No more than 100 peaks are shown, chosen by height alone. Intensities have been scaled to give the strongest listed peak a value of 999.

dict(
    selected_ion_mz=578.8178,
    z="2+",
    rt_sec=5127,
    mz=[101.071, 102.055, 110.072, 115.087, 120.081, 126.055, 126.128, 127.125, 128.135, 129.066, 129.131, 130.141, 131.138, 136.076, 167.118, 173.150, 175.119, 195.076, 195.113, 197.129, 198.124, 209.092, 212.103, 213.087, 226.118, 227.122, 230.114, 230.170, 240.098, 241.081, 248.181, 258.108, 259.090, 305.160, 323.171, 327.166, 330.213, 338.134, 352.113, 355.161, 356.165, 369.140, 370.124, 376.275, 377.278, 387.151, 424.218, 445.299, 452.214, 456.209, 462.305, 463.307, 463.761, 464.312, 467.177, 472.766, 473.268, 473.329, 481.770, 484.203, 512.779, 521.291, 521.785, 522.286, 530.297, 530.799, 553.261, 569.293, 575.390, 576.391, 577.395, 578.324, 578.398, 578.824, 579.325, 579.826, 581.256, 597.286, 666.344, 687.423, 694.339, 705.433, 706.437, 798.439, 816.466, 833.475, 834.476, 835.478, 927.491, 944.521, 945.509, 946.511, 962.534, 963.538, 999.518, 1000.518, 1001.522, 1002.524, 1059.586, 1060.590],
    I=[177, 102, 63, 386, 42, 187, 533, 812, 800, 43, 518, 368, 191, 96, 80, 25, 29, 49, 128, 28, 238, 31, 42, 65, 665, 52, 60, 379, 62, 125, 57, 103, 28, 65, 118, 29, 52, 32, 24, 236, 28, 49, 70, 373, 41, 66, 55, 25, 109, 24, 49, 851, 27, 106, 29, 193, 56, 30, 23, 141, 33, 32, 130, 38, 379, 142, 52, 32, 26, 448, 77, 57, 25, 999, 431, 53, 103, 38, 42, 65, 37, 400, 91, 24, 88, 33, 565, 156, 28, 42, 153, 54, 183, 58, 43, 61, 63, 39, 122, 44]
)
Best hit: no peptide assigned
Neutral mass: 1155.621 Da

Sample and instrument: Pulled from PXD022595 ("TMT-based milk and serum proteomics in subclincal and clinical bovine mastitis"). The sample was sourced from Bos taurus. The sample: material: serum. Protease for the digest: trypsin. Analysis was carried out on Q Exactive.